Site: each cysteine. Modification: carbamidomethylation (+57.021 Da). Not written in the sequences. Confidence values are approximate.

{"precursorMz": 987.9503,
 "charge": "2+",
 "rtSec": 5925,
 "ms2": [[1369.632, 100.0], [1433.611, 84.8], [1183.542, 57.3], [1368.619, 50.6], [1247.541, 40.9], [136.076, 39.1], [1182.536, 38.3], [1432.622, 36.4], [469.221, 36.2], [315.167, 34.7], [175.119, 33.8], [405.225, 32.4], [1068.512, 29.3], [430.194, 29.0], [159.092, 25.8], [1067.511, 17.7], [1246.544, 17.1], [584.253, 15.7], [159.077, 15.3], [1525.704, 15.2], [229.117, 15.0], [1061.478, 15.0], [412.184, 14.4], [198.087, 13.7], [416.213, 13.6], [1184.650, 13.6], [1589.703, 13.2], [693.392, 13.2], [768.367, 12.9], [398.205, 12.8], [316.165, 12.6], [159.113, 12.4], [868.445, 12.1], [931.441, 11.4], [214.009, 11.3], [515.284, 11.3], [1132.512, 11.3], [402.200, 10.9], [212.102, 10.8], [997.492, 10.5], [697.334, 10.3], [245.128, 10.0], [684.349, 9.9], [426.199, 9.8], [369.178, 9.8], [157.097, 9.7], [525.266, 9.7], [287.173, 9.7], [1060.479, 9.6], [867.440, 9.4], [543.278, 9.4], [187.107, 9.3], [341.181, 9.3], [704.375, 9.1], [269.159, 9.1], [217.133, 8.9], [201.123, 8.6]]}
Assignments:
m/z 175.119: y(1) +R
m/z 469.221: y(3) +FM(ox)
m/z 584.253: y(4) +D
m/z 697.334: y(5) +L
m/z 768.367: y(6) +A
m/z 931.441: y(7) +Y
m/z 1060.479: y(8) +E
m/z 1246.544: y(10) +DA
m/z 1432.622: y(11) +W
m/z 229.117: b(2) +LD
m/z 543.278: b(6)
m/z 405.225: y(3)-CH4SO
m/z 704.375: y(6)-CH4SO
m/z 867.440: y(7)-CH4SO
m/z 1067.511: y(9)-CH4SO
m/z 1368.619: y(11)-CH4SO
m/z 369.178: b(4)-H2O
m/z 426.199: b(5)-H2O
m/z 525.266: b(6)-H2O
m/z 201.123: a(2)
m/z 515.284: a(6)
m/z 315.167: GTGV internal
m/z 136.076: immonium Y
m/z 159.092: immonium W
Proposed peptides: {"LDGTGVWDAEYALDFM(ox)R": "very strong, 99%"}
PTMs: oxidation on M16 | Molecular formula: C88H127N21O29S | Theoretical neutral mass: 1973.8829 Da | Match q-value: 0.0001 | Precursor neutral mass: 1973.886 Da

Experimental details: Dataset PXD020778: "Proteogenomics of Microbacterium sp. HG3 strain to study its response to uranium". The sample comes from Microbacterium sp. Sample details: strain: HG3. For digestion, trypsin was used. Analysis was carried out on Q Exactive HF.